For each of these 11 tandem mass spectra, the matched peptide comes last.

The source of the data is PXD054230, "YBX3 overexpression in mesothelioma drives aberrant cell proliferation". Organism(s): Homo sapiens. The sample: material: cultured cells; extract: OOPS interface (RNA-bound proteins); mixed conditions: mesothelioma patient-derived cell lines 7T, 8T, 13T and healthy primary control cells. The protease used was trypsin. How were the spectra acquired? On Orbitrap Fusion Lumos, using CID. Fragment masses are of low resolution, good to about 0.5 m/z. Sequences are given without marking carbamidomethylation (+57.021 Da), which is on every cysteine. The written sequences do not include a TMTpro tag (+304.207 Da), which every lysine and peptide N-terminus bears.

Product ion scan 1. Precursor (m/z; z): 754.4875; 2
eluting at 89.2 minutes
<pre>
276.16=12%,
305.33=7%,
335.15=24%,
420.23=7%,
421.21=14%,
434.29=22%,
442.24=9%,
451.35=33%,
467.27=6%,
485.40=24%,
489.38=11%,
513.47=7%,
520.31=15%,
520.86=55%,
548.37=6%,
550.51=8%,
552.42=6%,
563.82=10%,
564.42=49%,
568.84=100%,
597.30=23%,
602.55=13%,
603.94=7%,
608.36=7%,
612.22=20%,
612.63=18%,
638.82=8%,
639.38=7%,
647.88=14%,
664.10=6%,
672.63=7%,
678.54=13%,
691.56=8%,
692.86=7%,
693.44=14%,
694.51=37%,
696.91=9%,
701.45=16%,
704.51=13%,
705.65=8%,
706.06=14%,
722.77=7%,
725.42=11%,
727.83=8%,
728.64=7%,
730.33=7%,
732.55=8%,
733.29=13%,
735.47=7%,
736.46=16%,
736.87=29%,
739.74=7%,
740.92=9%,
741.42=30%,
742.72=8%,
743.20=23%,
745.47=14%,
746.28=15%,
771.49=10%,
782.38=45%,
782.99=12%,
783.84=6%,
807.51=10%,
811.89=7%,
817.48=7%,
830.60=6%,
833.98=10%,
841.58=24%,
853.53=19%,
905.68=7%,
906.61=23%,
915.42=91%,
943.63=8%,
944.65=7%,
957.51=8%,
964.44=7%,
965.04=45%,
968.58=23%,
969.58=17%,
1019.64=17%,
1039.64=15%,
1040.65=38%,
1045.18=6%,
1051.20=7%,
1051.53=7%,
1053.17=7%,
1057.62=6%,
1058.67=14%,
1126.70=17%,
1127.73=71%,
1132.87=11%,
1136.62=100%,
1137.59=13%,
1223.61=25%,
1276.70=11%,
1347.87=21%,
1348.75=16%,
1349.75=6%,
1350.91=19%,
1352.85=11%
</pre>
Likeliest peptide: ALLVELNK - 0.90
Bonds covered: 7 of 7; Taxon: Homo sapiens
Ions assigned: 434.29 y1-NH3; 451.35 y1; 489.38 b2; 548.37 y2-NH3; 602.55 b3; 678.54 y3; 701.45 b4; 745.47 prec-H2O++; 807.51 y4; 830.60 b5; 906.61 y5; 943.63 b6; 1019.64 y6; 1039.64 b7-H2O; 1040.65 b7-NH3; 1057.62 b7; 1132.87 y7

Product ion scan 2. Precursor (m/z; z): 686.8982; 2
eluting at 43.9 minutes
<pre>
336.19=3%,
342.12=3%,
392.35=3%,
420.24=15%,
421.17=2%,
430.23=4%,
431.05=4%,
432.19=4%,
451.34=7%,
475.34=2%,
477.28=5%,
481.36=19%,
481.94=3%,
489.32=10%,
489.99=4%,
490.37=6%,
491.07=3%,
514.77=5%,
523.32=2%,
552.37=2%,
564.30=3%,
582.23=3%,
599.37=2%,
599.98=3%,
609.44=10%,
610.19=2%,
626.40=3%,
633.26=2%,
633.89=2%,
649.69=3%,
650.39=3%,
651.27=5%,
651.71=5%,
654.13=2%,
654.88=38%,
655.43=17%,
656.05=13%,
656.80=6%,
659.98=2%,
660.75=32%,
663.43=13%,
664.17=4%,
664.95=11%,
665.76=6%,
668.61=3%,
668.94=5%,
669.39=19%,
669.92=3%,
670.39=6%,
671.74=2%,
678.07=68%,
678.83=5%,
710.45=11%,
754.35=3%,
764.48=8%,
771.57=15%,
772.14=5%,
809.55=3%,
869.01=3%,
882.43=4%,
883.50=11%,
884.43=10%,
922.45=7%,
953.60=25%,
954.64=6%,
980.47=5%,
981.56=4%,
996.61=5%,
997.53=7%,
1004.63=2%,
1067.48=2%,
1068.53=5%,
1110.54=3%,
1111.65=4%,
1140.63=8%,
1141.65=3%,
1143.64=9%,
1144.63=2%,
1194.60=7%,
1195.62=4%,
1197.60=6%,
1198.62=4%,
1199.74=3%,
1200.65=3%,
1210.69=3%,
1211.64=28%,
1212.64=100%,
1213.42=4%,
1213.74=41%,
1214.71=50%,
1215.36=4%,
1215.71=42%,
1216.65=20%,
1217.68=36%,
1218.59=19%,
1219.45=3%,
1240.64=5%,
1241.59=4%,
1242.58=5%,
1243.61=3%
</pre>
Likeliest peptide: DGSVTGTK - 0.90
Bonds covered: 7 of 7; Taxon: Homo sapiens
Ions assigned: 392.35 a1; 420.24 b1; 421.17 b1 M+1; 451.34 y1; 477.28 b2; 552.37 y2; 564.30 b3; 609.44 y3; 663.43 b4; 678.07 prec-H2O++; 710.45 y4; 764.48 b5; 809.55 y5; 922.45 b7; 953.60 y7; 954.64 y7 M+1

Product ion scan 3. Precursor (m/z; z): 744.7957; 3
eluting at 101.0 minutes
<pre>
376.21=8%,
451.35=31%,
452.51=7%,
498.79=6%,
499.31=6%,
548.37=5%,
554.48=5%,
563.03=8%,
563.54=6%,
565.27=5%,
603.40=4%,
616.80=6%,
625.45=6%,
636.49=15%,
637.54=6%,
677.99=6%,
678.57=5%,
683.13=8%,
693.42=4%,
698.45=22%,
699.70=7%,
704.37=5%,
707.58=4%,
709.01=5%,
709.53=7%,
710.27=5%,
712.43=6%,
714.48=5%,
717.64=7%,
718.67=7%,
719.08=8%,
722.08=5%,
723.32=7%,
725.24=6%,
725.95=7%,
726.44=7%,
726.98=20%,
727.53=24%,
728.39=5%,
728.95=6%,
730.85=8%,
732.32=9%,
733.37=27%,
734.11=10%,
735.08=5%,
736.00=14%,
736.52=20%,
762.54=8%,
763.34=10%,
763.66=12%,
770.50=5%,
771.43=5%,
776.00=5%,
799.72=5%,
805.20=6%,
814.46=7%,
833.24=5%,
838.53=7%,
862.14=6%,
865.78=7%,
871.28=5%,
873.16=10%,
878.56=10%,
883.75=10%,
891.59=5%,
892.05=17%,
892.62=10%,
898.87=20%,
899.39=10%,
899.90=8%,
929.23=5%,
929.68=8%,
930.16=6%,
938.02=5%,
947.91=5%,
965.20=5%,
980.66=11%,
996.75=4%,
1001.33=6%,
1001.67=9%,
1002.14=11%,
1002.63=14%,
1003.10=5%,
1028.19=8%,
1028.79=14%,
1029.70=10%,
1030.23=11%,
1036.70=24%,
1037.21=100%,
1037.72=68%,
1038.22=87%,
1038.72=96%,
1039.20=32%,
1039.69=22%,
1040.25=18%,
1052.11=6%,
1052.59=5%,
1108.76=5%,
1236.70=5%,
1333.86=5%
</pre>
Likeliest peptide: ALFLETEQLKK - 0.90
Bonds covered: 7 of 10; Taxon: Homo sapiens
Ions assigned: 376.21 b1; 451.35 y1; 452.51 y1 M+1; 563.03 y4++; 636.49 b3; 637.54 b3 M+1; 677.99 y6++; 878.56 b5; 883.75 y2; 891.59 b10++; 929.23 y10++; 996.75 y3; 1108.76 b7; 1236.70 b8

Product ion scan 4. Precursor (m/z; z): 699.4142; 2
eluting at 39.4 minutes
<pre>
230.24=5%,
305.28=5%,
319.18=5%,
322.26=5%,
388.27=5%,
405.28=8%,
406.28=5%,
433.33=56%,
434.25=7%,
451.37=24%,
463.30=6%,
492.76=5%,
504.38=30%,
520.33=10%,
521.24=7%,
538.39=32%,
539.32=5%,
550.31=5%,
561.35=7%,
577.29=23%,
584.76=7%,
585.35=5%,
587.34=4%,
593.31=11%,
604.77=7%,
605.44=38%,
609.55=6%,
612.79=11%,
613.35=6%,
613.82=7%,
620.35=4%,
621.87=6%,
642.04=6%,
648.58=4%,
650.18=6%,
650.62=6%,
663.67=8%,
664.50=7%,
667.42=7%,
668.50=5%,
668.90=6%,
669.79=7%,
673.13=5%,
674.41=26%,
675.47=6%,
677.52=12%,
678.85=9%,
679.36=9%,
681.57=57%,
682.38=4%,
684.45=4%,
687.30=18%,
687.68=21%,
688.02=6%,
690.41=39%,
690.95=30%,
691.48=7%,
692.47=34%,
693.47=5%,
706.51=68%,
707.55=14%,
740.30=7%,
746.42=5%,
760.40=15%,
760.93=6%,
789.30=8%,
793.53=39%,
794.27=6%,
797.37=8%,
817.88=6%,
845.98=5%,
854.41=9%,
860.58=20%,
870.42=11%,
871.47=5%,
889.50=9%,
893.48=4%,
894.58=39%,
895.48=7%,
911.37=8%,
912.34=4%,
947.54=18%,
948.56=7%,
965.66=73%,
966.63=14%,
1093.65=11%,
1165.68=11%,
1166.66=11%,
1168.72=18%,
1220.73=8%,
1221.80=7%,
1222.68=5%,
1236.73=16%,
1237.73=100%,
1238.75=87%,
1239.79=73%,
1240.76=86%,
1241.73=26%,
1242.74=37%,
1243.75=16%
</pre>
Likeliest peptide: QATSPASK - 0.99
Bonds covered: 7 of 7; Taxon: Homo sapiens
Ions assigned: 405.28 a1; 433.33 b1; 434.25 b1 M+1; 451.37 y1; 504.38 b2; 520.33 y2-H2O; 538.39 y2; 539.32 y2 M+1; 577.29 a3; 587.34 b3-H2O; 605.44 b3; 609.55 y3; 674.41 b4-H2O; 690.41 prec-H2O++; 692.47 b4; 693.47 b4 M+1; 706.51 y4; 707.55 y4 M+1; 793.53 y5; 860.58 b6; 894.58 y6; 895.48 y6 M+1; 947.54 b7; 965.66 y7; 966.63 y7 M+1

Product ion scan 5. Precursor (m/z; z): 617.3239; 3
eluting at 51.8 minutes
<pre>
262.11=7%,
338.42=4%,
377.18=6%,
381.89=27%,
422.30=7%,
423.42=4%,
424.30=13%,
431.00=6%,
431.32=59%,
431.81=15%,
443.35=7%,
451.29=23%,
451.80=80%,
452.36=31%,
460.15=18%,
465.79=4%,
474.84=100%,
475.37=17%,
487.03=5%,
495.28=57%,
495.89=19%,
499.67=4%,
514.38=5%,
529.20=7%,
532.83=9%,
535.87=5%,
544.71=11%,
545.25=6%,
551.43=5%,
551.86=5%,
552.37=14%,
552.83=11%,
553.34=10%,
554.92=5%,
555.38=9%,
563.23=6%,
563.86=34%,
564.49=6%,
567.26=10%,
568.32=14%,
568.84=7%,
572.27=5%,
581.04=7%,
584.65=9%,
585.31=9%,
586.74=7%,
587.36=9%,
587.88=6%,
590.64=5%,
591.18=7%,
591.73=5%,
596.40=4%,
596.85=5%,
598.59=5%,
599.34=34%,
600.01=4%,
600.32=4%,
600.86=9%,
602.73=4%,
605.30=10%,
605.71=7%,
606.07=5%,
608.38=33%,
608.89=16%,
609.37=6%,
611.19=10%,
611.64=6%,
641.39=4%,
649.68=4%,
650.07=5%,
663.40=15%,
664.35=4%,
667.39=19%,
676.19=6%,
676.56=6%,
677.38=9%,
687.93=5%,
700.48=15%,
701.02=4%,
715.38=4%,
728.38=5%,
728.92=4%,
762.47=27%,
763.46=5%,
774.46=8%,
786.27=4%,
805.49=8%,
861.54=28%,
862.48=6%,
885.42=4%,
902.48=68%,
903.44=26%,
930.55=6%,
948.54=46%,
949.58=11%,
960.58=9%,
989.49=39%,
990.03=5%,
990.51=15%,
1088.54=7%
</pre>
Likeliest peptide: TAADVVSPGANSVDSR - 0.99
Bonds covered: 10 of 15; Taxon: Homo sapiens
Ions assigned: 262.11 y2; 377.18 y3; 381.89 b5++; 431.32 b6++; 451.80 y9++; 474.84 b7++; 495.28 y10++; 544.71 y11++; 551.86 b9++; 563.23 y5; 585.31 y12-H2O++; 587.36 b10++; 663.40 b4; 664.35 b4 M+1; 677.38 y6; 762.47 b5; 763.46 b5 M+1; 805.49 y8; 861.54 b6; 862.48 b6 M+1; 902.48 y9; 903.44 y9 M+1; 930.55 b7-H2O; 948.54 b7; 949.58 b7 M+1; 989.49 y10; 1088.54 y11

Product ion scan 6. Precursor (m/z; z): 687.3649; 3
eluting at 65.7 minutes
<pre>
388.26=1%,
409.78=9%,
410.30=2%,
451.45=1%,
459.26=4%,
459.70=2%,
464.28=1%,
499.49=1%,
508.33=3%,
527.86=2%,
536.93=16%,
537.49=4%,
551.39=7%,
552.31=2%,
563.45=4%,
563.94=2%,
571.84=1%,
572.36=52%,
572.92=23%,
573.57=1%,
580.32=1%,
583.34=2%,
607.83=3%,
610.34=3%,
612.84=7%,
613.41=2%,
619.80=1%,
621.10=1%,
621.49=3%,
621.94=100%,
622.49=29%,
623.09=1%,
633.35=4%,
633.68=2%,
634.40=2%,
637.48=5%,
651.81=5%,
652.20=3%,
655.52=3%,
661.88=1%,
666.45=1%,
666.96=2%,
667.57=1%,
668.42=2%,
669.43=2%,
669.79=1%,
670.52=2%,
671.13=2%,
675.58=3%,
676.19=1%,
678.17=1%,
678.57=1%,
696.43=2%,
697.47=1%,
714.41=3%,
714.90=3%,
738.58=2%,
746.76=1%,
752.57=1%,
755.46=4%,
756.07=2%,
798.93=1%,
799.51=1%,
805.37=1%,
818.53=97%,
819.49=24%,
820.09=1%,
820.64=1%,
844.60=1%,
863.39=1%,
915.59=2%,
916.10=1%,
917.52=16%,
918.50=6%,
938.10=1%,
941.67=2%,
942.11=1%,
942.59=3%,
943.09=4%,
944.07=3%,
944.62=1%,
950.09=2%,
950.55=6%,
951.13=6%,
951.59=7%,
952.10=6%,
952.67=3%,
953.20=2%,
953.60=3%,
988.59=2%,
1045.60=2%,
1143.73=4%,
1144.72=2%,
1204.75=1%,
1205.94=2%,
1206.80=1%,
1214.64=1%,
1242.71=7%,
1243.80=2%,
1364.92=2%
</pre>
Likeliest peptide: AVGTPGGGGGGAVPGISAMSR - 0.99
Bonds covered: 7 of 20; Taxon: Homo sapiens
Ions assigned: 409.78 y8++; 459.26 y9++; 508.33 b10++; 536.93 b11++; 551.39 y5; 552.31 y5 M+1; 563.45 b12-H2O++; 572.36 b12++; 621.94 b13++; 633.35 b4; 637.48 y15++; 714.41 y17++; 755.46 b16++; 818.53 y8; 819.49 y8 M+1; 917.52 y9; 918.50 y9 M+1; 1143.73 b12; 1144.72 b12 M+1; 1242.71 b13; 1243.80 b13 M+1

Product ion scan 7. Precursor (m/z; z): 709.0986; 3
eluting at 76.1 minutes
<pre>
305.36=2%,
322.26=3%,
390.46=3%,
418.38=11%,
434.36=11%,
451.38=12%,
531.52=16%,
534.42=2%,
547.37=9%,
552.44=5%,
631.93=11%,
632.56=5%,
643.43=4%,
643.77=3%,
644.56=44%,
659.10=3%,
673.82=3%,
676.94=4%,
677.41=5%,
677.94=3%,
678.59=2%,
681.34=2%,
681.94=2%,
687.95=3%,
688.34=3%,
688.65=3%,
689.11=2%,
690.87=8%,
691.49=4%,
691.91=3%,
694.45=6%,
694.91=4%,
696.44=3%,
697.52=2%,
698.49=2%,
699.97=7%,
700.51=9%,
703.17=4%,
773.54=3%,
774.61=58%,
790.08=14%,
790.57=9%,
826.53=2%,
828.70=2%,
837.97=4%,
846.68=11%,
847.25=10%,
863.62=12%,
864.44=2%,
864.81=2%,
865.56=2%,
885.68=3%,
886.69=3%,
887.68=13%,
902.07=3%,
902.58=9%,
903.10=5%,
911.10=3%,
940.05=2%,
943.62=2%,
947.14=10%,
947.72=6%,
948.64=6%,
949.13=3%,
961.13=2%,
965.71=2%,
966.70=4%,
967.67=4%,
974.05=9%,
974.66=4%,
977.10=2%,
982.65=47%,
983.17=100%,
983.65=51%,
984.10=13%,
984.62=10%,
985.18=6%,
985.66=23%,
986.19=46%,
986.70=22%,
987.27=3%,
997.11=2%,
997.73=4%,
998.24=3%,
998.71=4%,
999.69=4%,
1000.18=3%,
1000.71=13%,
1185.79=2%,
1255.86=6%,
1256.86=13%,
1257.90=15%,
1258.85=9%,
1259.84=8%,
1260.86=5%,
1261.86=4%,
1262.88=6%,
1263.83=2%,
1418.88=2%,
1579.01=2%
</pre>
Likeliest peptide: EIPVTVYRPTLTK - 0.90
Bonds covered: 7 of 12; Taxon: Homo sapiens
Ions assigned: 434.36 b1; 451.38 y1; 534.42 y2-H2O; 547.37 b2; 552.44 y2; 631.93 b8++; 644.56 b3; 790.08 y11++; 826.53 b5-H2O; 846.68 y12++ or y5-NH3; 863.62 y5; 864.44 y5 M+1; 943.62 b6; 1262.88 b8; 1263.83 b8 M+1; 1579.01 y11

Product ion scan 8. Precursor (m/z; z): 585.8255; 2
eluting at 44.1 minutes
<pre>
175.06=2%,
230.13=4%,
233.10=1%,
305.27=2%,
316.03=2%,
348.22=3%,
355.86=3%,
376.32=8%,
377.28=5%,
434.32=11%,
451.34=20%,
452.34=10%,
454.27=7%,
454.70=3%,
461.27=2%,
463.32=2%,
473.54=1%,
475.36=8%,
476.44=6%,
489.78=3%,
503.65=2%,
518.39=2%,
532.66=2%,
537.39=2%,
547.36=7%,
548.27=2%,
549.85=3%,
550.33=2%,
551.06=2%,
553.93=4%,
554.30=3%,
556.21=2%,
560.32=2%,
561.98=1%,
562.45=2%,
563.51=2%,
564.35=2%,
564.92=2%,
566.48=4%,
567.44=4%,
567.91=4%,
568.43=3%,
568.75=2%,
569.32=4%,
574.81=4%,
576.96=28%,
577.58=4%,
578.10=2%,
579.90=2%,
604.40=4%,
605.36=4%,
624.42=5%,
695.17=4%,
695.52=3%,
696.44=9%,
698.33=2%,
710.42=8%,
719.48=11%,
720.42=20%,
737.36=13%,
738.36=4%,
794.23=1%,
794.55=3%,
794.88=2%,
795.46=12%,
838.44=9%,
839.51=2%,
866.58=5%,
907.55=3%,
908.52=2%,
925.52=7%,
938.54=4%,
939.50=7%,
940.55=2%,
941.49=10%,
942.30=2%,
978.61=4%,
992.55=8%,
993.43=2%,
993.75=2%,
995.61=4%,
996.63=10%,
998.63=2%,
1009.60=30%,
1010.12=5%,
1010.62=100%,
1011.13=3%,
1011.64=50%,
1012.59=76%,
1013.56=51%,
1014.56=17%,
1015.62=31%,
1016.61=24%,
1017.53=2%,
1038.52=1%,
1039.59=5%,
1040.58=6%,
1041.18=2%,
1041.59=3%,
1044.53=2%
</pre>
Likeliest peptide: ELYQSAR - 0.90
Bonds covered: 6 of 6; Taxon: Homo sapiens
Ions assigned: 175.06 y1; 434.32 b1; 547.36 b2; 548.27 b2 M+1; 576.96 prec-H2O++; 624.42 y5; 710.42 b3; 719.48 y6-H2O; 720.42 y6-NH3; 737.36 y6; 738.36 y6 M+1; 838.44 b4; 839.51 b4 M+1; 907.55 b5-H2O; 925.52 b5; 978.61 b6-H2O; 996.63 b6

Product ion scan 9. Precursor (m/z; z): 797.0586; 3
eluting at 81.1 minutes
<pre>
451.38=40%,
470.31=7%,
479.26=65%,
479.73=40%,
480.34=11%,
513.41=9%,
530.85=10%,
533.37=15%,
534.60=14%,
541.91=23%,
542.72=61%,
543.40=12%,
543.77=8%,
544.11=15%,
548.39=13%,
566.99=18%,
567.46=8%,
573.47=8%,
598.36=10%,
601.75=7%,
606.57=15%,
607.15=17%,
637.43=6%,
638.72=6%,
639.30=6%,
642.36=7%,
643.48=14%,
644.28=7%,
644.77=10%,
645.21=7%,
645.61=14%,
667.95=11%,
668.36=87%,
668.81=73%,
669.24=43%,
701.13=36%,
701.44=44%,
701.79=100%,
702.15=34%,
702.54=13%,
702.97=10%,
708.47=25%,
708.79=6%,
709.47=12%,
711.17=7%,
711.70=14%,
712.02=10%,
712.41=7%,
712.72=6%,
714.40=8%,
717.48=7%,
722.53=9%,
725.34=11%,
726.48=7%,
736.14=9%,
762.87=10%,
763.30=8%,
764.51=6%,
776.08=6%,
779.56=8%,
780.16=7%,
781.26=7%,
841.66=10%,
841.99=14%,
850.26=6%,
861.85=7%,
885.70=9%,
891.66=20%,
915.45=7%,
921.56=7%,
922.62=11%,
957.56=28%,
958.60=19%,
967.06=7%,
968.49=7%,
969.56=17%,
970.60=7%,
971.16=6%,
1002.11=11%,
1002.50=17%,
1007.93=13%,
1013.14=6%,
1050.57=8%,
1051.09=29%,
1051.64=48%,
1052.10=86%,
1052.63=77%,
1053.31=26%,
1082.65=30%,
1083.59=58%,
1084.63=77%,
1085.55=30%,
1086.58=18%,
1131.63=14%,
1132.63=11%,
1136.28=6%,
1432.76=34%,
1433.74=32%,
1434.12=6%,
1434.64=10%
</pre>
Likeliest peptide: AGGFAPYYGDEPM[Oxidation]DFK - 0.99
Bonds covered: 9 of 15; Taxon: Homo sapiens
Ions assigned: 451.38 y1; 479.26 y5++; 544.11 y6++; 598.36 y2; 637.43 b4; 643.48 b10-H2O++; 708.47 b5; 711.70 y9++; 841.66 y11++; 957.56 y5; 958.60 y5 M+1; 968.49 b7; 1007.93 y15++; 1131.63 b8; 1132.63 b8 M+1; 1432.76 b11; 1433.74 b11 M+1

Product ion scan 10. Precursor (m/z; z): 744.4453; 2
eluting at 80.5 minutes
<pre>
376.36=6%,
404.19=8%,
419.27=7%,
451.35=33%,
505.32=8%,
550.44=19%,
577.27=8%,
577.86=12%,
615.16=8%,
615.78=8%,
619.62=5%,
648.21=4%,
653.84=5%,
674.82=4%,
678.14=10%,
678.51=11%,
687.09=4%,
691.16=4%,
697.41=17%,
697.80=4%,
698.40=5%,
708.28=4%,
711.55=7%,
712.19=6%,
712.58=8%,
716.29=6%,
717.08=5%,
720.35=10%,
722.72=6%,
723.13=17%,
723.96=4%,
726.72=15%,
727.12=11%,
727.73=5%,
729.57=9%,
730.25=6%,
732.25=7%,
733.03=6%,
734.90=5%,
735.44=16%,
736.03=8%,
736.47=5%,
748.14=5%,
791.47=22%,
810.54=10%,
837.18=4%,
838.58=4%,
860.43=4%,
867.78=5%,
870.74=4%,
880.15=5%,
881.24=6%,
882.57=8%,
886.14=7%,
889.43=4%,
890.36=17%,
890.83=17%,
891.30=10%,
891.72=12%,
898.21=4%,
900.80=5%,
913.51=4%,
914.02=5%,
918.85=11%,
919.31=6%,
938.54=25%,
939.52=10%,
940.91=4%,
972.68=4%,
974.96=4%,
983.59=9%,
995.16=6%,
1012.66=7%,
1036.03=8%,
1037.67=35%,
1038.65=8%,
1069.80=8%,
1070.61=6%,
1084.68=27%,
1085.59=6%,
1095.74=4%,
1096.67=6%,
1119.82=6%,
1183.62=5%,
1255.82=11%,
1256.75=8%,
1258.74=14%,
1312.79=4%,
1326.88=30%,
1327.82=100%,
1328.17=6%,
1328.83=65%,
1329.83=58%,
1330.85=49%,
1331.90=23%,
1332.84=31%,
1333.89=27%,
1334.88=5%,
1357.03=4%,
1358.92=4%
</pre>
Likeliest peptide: GGMQIFVK - 0.90
Bonds covered: 5 of 7
Ions assigned: 419.27 b2; 451.35 y1; 550.44 y2; 678.51 b4; 697.41 y3; 735.44 prec-H2O++; 791.47 b5; 810.54 y4; 938.54 b6 or y5; 1037.67 b7; 1038.65 b7 M+1

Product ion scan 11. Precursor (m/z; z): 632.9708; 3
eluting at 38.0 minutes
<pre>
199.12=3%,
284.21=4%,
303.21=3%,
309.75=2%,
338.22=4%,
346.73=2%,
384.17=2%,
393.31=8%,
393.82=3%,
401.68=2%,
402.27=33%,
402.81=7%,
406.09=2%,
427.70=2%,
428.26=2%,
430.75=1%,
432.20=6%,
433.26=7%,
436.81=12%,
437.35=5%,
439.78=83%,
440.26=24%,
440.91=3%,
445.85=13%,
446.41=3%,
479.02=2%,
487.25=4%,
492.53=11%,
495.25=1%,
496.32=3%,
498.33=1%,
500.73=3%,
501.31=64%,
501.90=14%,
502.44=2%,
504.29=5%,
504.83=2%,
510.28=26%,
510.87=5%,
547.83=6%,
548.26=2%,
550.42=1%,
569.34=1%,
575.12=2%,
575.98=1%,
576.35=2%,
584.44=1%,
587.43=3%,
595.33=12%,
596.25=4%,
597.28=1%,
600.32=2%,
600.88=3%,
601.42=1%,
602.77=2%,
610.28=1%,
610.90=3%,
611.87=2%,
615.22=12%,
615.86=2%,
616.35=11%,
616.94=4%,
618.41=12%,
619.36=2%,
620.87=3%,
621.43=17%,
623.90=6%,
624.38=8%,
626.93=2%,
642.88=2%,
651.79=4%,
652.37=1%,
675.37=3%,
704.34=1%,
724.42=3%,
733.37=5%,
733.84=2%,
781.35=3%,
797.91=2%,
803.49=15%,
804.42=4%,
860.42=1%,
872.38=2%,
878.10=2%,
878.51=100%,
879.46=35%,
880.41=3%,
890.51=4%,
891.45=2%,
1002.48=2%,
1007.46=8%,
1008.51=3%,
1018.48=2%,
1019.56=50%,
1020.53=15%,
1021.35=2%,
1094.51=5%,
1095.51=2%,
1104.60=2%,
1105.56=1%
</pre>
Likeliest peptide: QGQGQSEPGEYEQR - 0.99
Bonds covered: 11 of 13; Taxon: Homo sapiens
Ions assigned: 303.21 y2; 402.27 b5++; 432.20 y3; 433.26 b1; 439.78 y7++; 445.85 b6++; 501.31 b7-H2O++; 504.29 y8++; 510.28 b7++; 547.83 y9++; 587.43 b9++; 595.33 y4; 596.25 y4 M+1; 618.41 b3; 619.36 b3 M+1; 675.37 b4; 781.35 y6; 797.91 b12++; 803.49 b5; 804.42 b5 M+1; 878.51 y7; 879.46 y7 M+1; 890.51 b6; 891.45 b6 M+1; 1007.46 y8; 1008.51 y8 M+1; 1019.56 b7; 1020.53 b7 M+1; 1094.51 y9; 1095.51 y9 M+1